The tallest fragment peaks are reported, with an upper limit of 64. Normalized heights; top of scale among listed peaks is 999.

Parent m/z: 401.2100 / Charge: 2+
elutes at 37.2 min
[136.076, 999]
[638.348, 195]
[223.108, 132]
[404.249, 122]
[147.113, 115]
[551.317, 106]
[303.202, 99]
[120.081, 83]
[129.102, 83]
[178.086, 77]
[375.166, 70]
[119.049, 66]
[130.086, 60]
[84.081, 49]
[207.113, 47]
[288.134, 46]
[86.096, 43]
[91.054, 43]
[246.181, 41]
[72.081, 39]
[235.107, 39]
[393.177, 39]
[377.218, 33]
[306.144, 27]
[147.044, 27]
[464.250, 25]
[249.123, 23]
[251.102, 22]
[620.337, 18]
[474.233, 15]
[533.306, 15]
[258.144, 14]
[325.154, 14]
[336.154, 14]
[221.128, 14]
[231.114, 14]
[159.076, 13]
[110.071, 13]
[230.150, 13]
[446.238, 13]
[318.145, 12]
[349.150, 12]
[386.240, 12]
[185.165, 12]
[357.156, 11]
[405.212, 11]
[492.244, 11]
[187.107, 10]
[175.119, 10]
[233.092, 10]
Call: YSFTGVK
Match probability: 0.99
Chemical formula: C38H56N8O11
Precursor error: -1.8 ppm
Bond coverage: 6 of 6
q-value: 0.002
Neutral mass: 800.405 Da
Explained peaks: y1 (147.113) | y2 (246.181) | y3 (303.202) | y4 (404.249) | y5 (551.317) | y6 (638.348) | b2 (251.102) | y1-H2O (129.102) | y1-NH3 (130.086) | y4-H2O (386.240) | y5-H2O (533.306) | y6-H2O (620.337) | b2-H2O (233.092) | a2 (223.108) | int(TG) (159.076) | int(SF-CO) (207.113) | int(FT-CO) (221.128) | int(FT-H2O) (231.114) | int(SF) (235.107) | int(FT) (249.123) | int(TGV) (258.144) | int(FTG-H2O) (288.134) | int(FTG) (306.144) | int(SFT-H2O) (318.145) | int(SFT) (336.154) | int(SFTG) (393.177) | int(FTGV) (405.212) | Imm-V (72.081) | Imm-K-NH3 (84.081) | Imm-F (120.081) | Imm-Y (136.076)

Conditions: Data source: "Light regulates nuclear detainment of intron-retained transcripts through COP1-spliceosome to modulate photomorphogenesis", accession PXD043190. Sample source (organism): Arabidopsis thaliana. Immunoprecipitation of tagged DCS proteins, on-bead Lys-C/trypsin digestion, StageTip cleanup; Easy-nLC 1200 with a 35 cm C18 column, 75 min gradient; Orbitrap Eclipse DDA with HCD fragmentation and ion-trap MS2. Conditions of this sample: genotype: DCS3 overexpression (HA tag); treatment: immunoprecipitation bait DCS3 (HA tag). The enzyme used for digestion was trypsin. Fragmentation method: HCD.